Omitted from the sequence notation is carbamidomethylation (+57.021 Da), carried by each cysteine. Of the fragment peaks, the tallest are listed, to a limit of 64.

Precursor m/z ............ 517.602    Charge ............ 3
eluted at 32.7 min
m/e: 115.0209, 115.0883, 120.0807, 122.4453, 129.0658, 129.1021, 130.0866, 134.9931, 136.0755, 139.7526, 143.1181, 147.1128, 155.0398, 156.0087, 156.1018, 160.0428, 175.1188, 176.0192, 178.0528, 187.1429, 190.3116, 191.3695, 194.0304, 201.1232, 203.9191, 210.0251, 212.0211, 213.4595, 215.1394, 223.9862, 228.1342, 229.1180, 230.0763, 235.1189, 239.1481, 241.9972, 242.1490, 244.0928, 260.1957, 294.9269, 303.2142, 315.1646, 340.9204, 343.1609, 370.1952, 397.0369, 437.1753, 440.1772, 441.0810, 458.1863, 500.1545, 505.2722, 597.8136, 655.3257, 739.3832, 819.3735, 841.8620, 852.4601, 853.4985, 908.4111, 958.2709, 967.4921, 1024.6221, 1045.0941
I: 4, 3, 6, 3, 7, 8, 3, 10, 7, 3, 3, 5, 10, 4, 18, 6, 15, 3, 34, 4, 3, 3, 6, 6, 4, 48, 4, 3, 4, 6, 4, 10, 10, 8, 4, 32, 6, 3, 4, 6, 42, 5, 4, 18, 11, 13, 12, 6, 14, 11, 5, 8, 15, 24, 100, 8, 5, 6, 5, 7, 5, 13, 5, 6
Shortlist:
- GALDGGLDIPHSDKR [confident]
PTMs: none
Formula: C65H107N21O23
Calculated monoisotopic mass: 1549.7849 Da
Share of listed intensity explained: 43%
Bond coverage: 9 of 14
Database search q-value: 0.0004
Assignments:
ion	m/z
y1 +R	175.1188
y2 +K	303.2142
y4 +SD	505.2722
y6 +PH	739.3832
y6^2	370.1952
y7 +I	852.4601
y8 +D	967.4921
y11^2 +GGL	597.8136
y12^2 +D	655.3257
b2 +GA	129.0658
b3 +L	242.1490
int GGL	228.1342
int DGG	230.0763
int LDGG	343.1609
int PHSD	437.1753

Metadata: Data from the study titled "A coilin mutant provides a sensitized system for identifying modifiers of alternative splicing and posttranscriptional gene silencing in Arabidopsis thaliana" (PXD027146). Origin (species): Arabidopsis thaliana. Sample details: strain: Col-0; material: seedlings; time: 2 weeks old. Digestion was done with trypsin. These are HCD spectra acquired on Q Exactive.